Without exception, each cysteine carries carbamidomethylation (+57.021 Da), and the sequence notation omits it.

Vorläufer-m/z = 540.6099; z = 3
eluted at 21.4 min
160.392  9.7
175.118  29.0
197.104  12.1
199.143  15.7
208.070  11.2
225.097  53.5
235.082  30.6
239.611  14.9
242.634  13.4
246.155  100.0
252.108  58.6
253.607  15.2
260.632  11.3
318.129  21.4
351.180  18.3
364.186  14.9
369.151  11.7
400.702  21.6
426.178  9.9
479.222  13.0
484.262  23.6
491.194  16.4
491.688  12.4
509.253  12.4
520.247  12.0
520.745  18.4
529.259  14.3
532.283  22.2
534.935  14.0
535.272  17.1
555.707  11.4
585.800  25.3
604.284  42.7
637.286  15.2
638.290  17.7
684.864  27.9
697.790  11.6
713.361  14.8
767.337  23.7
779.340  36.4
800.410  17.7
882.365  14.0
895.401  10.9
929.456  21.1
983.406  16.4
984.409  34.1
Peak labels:
y1 +R 175.118
y4 +HAT 484.262
y4^2+ 242.634
y6 +TQ 713.361
y7 +S 800.410
y7^2+ 400.702
y8 +E 929.456
y9^2+ +Q 529.259
y10^2+ +L 585.800
y12^2+ +VV 684.864
b2 +NH 252.108
b3 +V 351.180
y9-H2O^2+ 520.247
y9-NH3^2+ 520.745
b2-NH3 235.082
p-NH3^3+ 534.935
int. EST 318.129
p-NH3^3+ 13C 535.272
Best candidate: NHVVLQESTQHATR (0.99)
Mods: none | Precursor error: -6.0 ppm | Explained intensity: 40% | Bond coverage: 9 of 13 | Neutral mass: 1618.808 Da | Residues whose order the peaks leave open: N1-H2, T9-Q10, H11-T13

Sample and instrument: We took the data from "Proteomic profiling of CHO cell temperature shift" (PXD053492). This sample is of Cricetulus griseus origin. Sample details: strain: CHO-K1 (monoclonal antibody producing); material: cells; medium: SFM-II; treatment: temperature shift to 31 °C. Proteolysis was carried out with trypsin. Spectra were recorded on Orbitrap Eclipse using HCD fragmentation.